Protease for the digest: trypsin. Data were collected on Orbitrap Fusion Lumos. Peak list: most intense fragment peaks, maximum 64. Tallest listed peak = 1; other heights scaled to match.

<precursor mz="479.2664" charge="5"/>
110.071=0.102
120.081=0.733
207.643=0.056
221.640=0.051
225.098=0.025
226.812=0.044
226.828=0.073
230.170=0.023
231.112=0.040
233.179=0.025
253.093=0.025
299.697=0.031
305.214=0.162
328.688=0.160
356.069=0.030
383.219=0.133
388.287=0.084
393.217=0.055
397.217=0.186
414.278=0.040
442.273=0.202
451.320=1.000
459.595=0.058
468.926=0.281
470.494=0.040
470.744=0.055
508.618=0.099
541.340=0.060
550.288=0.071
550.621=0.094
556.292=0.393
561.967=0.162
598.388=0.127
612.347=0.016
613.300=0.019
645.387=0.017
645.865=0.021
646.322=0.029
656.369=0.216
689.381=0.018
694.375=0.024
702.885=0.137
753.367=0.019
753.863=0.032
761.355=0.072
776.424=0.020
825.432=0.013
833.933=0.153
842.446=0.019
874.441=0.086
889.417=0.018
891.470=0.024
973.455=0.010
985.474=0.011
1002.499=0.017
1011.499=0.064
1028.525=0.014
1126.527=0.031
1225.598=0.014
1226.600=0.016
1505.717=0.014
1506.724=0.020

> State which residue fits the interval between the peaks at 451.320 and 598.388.
Observed 147.068, residue mass 147.068, matched to phenylalanine (F).

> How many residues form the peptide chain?
It has 14 residues.

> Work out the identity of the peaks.
451.320 → y1
598.388 → y2
299.697 → y2 2+
442.273 → b1
221.640 → b1 2+
541.340 → b2
656.369 → b3
328.688 → b3 2+
397.217 → b4 2+
393.217 → b7 3+
645.865 → b8 2+
702.885 → b9 2+
468.926 → b9 3+
776.424 → b10 2+
833.933 → b11 2+
556.292 → b11 3+
694.375 → b9-NH3 2+
414.278 → a1
225.098 → DH-CO internal
253.093 → DH internal
110.071 → immonium H
120.081 → immonium F
305.214 → intact tag

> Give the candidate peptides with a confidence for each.
1. [TMTpro]-HVDHLDRLNFDQFK[TMTpro] (confidence 0.99)

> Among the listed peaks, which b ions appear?
b1, b2, b3, b4, b7, b8, b9, b10 and b11.

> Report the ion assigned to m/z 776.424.
m/z: 776.424 | Ion: b10 2+ | Description: the first 10 residues (HVDHLDRLNF), charge 2+

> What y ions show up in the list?
y1 and y2.